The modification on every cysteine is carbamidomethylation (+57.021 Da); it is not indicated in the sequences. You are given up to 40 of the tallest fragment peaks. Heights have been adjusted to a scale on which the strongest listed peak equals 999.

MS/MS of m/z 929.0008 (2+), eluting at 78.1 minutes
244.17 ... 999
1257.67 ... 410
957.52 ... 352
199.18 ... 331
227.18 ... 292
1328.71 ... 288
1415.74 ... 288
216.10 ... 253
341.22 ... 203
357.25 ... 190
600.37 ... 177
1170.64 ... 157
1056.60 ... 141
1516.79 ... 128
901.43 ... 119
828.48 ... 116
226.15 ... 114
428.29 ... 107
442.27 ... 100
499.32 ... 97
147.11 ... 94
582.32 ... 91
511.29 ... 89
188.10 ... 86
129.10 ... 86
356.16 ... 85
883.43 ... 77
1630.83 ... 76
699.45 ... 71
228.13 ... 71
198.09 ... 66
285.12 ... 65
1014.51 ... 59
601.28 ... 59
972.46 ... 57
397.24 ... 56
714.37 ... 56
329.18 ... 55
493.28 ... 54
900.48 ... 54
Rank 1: LLNTSASNVEEVTAAIPK
Certainty: 0.99
Next best: nothing close
Molecular formula: C80H137N21O29
Monoisotopic mass: 1855.9891 Da
Error: -1.1 ppm
Intensity explained: 89%
Bond coverage: 16 of 17
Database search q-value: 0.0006
Species: Giardia intestinalis
Measured neutral mass: 1855.987 Da
Order taken from the database: none
Peaks accounted for: 129.10 (y1-H2O), 147.11 (y1), 188.10 (int NT-CO), 198.09 (int NT-H2O), 199.18 (a2), 216.10 (int NT), 226.15 (y2-H2O), 227.18 (b2), 228.13 (int LN), 244.17 (y2), 329.18 (int LNT), 341.22 (b3), 357.25 (y3), 428.29 (y4), 442.27 (b4), 499.32 (y5), 511.29 (b5-H2O), 582.32 (b6-H2O), 600.37 (y6), 699.45 (y7), 828.48 (y8), 900.48 (b9), 957.52 (y9), 1056.60 (y10), 1170.64 (y11), 1257.67 (y12), 1328.71 (y13), 1415.74 (y14), 1516.79 (y15), 1630.83 (y16)

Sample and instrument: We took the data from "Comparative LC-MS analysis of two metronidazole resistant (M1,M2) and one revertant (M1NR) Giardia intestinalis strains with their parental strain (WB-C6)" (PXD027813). Sampled organism(s): Giardia lamblia ATCC 50803. Experimental condition: material: trophozoite cells; medium: TYI-S-33; strain: WB-C6; genotype: parental, metronidazole sensitive. Proteins were digested with trypsin. Fragment spectra were generated by HCD and measured on Q Exactive Plus.